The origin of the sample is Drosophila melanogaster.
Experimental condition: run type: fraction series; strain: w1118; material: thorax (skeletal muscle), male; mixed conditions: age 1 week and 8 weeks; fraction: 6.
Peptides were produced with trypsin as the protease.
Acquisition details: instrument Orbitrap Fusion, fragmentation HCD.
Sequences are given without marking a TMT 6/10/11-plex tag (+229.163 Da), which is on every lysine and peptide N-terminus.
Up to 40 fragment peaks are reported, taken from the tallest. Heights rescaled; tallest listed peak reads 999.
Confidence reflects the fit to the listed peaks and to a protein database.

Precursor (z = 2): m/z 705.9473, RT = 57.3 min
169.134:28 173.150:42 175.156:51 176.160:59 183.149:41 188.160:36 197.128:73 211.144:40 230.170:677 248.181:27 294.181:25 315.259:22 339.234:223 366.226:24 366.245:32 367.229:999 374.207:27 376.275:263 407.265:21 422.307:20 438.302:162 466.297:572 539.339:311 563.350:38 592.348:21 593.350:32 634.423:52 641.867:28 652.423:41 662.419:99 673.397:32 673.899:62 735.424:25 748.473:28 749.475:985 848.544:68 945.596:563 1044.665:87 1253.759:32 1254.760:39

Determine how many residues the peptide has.
The peptide has 8 residues.

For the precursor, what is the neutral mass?
With 1.00728 as the proton mass, (m/z − 1.00728) × 2 = 1409.880 Da.

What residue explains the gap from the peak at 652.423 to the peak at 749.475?
For a gap of 97.052, the match is proline (P), with residue mass 97.053.

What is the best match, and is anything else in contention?
HVPVPIYK
Assignment confidence: 0.99

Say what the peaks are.
* 169.13 = internal VP-CO
* 183.15 = internal PI-CO
* 197.13 = internal VP
* 211.14 = internal PI
* 230.17 = tag ion
* 294.18 = internal PVP
* 339.23 = a1
* 367.23 = b1
* 374.21 = internal PIY
* 376.28 = y1
* 407.27 = internal PVPI
* 438.30 = a2
* 466.30 = b2
* 539.34 = y2
* 563.35 = b3
* 634.42 = a4
* 652.42 = y3
* 662.42 = b4
* 749.48 = y4
* 848.54 = y5
* 945.60 = y6
* 1044.67 = y7

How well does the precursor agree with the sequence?
Error in ppm: 0.0 (calculated m/z 705.9473).

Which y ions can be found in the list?
y1, y2, y3, y4, y5, y6 and y7.